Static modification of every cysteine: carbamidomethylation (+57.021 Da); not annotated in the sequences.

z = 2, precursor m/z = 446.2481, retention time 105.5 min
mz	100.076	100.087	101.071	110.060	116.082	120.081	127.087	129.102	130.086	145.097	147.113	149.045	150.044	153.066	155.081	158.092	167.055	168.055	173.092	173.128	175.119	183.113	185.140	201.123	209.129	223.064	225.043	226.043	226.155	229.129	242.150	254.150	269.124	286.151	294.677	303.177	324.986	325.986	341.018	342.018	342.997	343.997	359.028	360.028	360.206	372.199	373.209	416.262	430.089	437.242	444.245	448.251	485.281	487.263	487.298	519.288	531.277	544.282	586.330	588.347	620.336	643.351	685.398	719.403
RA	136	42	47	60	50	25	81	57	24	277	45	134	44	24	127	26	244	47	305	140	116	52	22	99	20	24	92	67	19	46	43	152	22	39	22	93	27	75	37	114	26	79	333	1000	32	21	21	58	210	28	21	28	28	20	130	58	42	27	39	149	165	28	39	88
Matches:
1. TAVTESKR (fairly high, 95%)
Modifications: none
Elemental formula: C36H66N12O14
Theoretical neutral mass: 890.4821 Da
Precursor error: -0.6 ppm
Measured neutral mass: 890.482 Da
Order taken from the database: T1-A2, E5-K7
Fragment annotation:
y1 175.119
y4 519.288
y5 620.336
y6 719.403
y6^2 360.206
b2 173.092
b4 373.209
y1-17 158.092
b2-18 155.081
b3-18 254.150
a2 145.097
precursor-18^2 437.242

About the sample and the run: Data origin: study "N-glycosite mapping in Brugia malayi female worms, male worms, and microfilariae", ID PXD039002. The analysed material came from Brugia malayi. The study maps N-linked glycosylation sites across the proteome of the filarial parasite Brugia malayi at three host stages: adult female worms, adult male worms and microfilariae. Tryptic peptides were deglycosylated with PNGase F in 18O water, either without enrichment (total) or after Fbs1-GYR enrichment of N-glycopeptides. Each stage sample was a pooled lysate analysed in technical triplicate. Experimental condition: material: whole worms; time: adult male; treatment: PNGase F deglycosylation in 18O water; extract: total tryptic peptides (no enrichment). The digestion used trypsin. Acquisition instrument: Q Exactive.